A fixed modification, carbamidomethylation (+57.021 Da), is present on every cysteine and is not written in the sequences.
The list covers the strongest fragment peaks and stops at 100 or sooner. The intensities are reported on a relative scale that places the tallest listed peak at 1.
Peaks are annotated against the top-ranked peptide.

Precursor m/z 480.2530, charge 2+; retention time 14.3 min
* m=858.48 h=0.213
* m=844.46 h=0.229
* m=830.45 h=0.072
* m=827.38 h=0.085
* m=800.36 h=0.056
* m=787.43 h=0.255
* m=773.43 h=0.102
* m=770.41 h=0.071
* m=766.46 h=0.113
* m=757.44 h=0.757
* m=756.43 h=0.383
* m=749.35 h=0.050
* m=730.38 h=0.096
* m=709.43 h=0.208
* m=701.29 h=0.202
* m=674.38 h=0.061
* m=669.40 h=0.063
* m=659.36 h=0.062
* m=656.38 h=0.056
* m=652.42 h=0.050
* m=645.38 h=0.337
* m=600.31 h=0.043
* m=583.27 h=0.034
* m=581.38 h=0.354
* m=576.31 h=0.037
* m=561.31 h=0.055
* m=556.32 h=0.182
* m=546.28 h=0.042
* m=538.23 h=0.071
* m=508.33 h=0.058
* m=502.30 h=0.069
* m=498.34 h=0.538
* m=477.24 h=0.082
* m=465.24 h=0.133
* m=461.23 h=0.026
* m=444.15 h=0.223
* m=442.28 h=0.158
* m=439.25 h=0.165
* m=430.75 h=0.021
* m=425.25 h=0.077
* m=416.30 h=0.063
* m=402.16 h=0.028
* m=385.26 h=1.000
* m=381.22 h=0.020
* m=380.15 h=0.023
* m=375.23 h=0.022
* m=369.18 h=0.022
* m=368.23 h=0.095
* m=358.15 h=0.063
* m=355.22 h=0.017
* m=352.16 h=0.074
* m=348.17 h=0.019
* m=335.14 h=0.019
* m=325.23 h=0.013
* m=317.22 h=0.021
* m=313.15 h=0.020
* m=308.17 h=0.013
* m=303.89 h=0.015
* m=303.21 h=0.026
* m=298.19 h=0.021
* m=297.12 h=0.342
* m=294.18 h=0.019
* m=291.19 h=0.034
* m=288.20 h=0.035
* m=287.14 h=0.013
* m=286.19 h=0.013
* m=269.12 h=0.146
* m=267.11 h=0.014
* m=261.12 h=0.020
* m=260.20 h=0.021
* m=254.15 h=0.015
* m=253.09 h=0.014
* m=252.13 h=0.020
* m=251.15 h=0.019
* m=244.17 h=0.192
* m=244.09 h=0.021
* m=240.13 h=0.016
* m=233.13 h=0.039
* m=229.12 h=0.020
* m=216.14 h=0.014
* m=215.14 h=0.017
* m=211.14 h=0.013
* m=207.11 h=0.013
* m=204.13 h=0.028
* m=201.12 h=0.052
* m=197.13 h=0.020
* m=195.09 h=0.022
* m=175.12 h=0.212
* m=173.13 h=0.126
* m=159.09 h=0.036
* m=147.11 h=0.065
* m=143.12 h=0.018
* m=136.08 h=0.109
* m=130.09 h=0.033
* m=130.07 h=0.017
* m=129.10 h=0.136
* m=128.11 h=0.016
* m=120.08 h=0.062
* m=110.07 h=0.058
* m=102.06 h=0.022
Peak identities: 175.12 = y1 +R; 288.20 = y2 +I; 385.26 = y3 +P; 498.34 = y4 +I; 645.38 = y5 +M(+15.99); 773.43 = y7 +GA; 830.45 = y8 +G; 244.09 = b3 +EGG; 368.23 = y3-17; 581.38 = y5-64; 652.42 = y6-64; 766.46 = y8-64; 297.12 = b4-18; 444.15 = b5-18; 102.06 = a1
Sequence: EGGAM(+15.99)IPIR
Reliability: high
Also possible: nothing close
PTMs: oxidation on M5 | Molecular formula: C40H70N12O13S | Explained intensity: 37% | Backbone bonds with an ion: 8 of 8 | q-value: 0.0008

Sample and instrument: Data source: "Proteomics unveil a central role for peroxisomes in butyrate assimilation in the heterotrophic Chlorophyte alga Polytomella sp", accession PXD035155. The sample material stems from Polytomella sp. SAG 198.80. Peptides were produced with trypsin as the protease. Measurements were performed with Q Exactive HF as the instrument.